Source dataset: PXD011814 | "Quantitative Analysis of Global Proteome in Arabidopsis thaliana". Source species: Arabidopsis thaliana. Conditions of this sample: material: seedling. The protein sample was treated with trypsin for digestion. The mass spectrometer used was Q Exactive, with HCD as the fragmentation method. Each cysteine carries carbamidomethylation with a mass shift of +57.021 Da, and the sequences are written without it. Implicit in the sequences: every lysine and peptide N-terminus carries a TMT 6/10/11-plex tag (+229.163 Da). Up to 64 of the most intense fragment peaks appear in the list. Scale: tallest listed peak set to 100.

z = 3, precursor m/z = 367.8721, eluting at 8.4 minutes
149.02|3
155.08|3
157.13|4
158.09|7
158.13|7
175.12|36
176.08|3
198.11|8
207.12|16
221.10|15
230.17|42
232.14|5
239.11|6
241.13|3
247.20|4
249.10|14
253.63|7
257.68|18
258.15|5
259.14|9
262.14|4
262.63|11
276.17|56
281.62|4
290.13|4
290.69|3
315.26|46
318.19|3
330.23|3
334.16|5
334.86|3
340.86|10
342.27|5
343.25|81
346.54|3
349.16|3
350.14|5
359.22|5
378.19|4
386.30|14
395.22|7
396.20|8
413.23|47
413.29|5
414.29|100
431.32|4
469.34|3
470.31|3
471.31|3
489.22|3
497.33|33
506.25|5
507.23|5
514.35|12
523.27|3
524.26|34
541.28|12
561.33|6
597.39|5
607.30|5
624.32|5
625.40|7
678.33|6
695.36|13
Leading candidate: IAM[+15.9949]QHTR, 0.99
Modifications: oxidation on M3; Intensity explained: 77%; Precursor neutral mass: 1100.594 Da; Residues whose order the peaks leave open: none
Assigned peaks: 158.09: y1-NH3+; 175.12: y1+; 198.11: y3-H2O++; 207.12: y3++; 221.10: internal HT-H2O; 230.17: whole tag; 239.11: internal HT; 258.15: y2-H2O+; 259.14: y2-NH3+; 262.14: y4-H2O++; 262.63: y4-NH3++; 276.17: y2+; 315.26: a1+; 343.25: b1+; 346.54: parent-CH4SO+++; 386.30: a2+; 395.22: y3-H2O+; 396.20: y3-NH3+; 413.23: y3+; 414.29: b2+; 497.33: b3-CH4SO+; 523.27: y4-H2O+; 524.26: y4-NH3+; 541.28: y4+; 561.33: b3+; 624.32: y5-CH4SO+; 695.36: y6-CH4SO+